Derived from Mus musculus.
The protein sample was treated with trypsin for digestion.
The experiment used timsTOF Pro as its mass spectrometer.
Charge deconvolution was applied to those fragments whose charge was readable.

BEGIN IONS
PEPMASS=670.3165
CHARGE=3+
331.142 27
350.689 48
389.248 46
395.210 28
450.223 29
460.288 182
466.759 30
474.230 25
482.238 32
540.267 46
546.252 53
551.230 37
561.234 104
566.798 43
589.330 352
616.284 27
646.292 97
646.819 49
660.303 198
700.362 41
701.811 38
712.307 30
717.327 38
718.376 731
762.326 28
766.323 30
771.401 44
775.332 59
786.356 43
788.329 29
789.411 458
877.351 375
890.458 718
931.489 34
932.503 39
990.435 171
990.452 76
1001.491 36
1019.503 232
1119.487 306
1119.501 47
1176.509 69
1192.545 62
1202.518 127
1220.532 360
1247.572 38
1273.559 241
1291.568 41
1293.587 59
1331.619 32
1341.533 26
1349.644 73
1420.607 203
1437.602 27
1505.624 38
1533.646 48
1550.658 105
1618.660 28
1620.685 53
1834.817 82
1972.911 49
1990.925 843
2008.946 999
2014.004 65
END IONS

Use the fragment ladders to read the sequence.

The precursor at m/z 670.3165 with charge 3+ has a neutral mass of 2007.928 Da.

With water plus a proton (19.018) as the starting point, the y ladder from the C-terminus reads:
y? 389.248: +370.230 = an unassigned stretch
y? 460.288: +71.040 = A
y? 589.330: +129.042 = E
y? 718.376: +129.046 = E
y? 789.411: +71.035 = A
y? 890.458: +101.047 = T
y? 1019.503: +129.045 = E
y? 1349.644: +330.141 = an unassigned stretch
MH+ minus the last y ion: 659.29 = an unassigned stretch

b ions read from the N-terminal end; the starting point is a proton (1.007):
b? 561.234: +560.227 = an unassigned stretch
b? 660.303: +99.069 = V
b? 717.327: +57.024 = G
b? 877.351: +160.024 = C(+57.02)
b? 990.435: +113.084 = L/I
b? 1119.487: +129.052 = E
b? 1220.532: +101.045 = T
b? 1291.568: +71.036 = A
b? 1420.607: +129.039 = E
b? 1620.685: +200.078 = a gap (could be A + E, in either order)
b? 1834.817: +214.132 = a gap (could be L/I + T, in either order)
From the final b ion to the whole peptide (MH+ minus water): 156.11 = R

Result: [560.227 Da]VGC[Carbamidomethyl]LETAEEA[214.132 Da]R, incomplete where a mass is shown. Read L as L or I.

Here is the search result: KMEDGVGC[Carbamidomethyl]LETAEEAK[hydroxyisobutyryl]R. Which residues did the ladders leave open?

560.227 Da is KMEDG, whose residues add up to 560.226.
214.132 Da is K[hydroxyisobutyryl], whose residues add up to 214.132.
The peptide's calculated mass is 2007.924 Da.

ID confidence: fairly confident, 90%
Peak labels: 331.142 = int. GC[Carbamidomethyl]L; 350.689 = y5-H2O^2; 389.248 = y2; 395.210 = y6^2; 460.288 = y3; 561.234 = b5; 566.798 = y9^2; 589.330 = y4; 646.292 = b12^2; 646.819 = y10^2; 660.303 = b6; 700.362 = y5-H2O; 701.811 = b13-H2O^2; 717.327 = b7; 718.376 = y5; 766.323 = b14-H2O^2; 771.401 = y6-H2O; 775.332 = b14^2; 789.411 = y6; 877.351 = b8; 890.458 = y7; 990.435 = b9; 1001.491 = y8-H2O; 1019.503 = y8; 1119.487 = b10; 1202.518 = b11-H2O; 1220.532 = b11; 1273.559 = b12-H2O; 1291.568 = b12; 1331.619 = y11-H2O; 1349.644 = y11; 1420.607 = b13; 1620.685 = b15; 1834.817 = b16; 2008.946 = precursor